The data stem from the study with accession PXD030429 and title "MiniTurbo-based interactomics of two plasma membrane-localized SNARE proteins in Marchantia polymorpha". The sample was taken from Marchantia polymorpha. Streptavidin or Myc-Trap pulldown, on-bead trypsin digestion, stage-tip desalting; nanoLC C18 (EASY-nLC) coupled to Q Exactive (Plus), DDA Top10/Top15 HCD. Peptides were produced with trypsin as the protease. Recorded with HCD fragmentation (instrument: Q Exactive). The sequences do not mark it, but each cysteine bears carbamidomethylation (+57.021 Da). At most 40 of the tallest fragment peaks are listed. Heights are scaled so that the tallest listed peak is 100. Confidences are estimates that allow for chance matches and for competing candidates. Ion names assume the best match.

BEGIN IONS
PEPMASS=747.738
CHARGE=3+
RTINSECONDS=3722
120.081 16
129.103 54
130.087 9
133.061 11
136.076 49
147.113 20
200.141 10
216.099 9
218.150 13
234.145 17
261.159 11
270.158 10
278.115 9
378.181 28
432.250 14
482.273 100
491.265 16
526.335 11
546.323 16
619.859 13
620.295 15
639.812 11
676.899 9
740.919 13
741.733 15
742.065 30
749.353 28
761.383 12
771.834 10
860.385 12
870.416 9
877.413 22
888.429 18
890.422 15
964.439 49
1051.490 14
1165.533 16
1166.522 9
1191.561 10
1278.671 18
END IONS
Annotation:
147.11,y1 +K
234.15,y2 +S
432.25,y4 +PT
761.38,y8
890.42,y9 +E
1278.67,y12 +KFI
270.16,b4(2+)
482.27,b8(2+)
546.32,b9(2+) +K
619.86,b10(2+) +F
740.92,b12(2+) +IE
129.10,y1-H2O
130.09,y1-NH3
741.73,p-H2O(3+)
742.07,p-NH3(3+)
261.16,int FI
120.08,imm(F)
Candidate: RRPEIPVDKFIEAGNSPTSK (0.90)
Monoisotopic mass: 2240.1913 Da
Intensity explained: 50%
Backbone bonds with an ion: 9 of 19
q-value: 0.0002
Order not fixed by the main ion series: R1-E4, I5-D8, A13-S16, P17-T18
Looks chimeric with: KIANVDCSYNLSQEELCAK, 3+, precursor 748.02. Ions: y2 218.15, y3 378.18, y4 491.27, b5 526.34, y6 749.35, y7 877.41, b8 888.43, y8 964.44, b9 1051.49, b10 1165.53